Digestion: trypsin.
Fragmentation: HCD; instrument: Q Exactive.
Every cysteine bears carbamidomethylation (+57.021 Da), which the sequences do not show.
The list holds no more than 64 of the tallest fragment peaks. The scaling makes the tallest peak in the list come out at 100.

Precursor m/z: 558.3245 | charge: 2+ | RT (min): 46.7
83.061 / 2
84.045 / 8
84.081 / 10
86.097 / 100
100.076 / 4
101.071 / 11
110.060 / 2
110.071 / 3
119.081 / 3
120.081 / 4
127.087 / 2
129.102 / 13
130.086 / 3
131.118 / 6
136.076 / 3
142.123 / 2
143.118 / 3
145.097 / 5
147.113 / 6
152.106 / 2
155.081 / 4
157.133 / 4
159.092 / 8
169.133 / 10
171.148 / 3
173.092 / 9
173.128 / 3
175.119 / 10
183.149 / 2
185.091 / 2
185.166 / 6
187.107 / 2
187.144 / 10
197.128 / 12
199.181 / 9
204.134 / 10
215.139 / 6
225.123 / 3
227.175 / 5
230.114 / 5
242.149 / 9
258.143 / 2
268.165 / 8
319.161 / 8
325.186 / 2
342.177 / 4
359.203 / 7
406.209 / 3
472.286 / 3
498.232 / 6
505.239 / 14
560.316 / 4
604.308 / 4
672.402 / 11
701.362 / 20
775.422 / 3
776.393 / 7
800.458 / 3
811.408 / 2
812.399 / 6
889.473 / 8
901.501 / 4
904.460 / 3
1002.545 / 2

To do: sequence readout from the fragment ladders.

The precursor is at m/z 558.3245, its charge is 2+, and its neutral mass is 1114.634 Da.

Reading the y ions from the C-terminus, with water plus a proton (19.018) as the start:
y1 175.119: +156.101 = R
y3 359.203: +184.084 = possibly P + S (order not shown)
y4 472.286: +113.083 = L/I
y6 672.402: +200.116 = possibly L/I + S, or T + V (order not shown)
y7 800.458: +128.056 = Q
y8 901.501: +101.043 = T
y9 1002.545: +101.044 = T
Difference between MH+ and the last y ion: 113.10 = L/I

Together the steps give LTTQ{200.116}L{184.084}R, with each open stretch written as its mass. L = Leu or Ile.

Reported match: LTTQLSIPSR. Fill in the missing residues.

LS accounts for the 200.116 gap (calc. 200.116).
PS accounts for the 184.084 gap (calc. 184.085).
Total: 1114.635 Da calculated, 1114.634 Da from the precursor.

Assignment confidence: 99%
Assignments:
immonium L/I	86.10
b2-H2O+	197.13
immonium Q	101.07
y6+	672.40
y1+	175.12
a2+	187.14
immonium Q-NH3	84.05
y3+	359.20
b2+	215.14
y3-NH3+	342.18
y8+	901.50
y7+	800.46
y4+	472.29
y9+	1002.55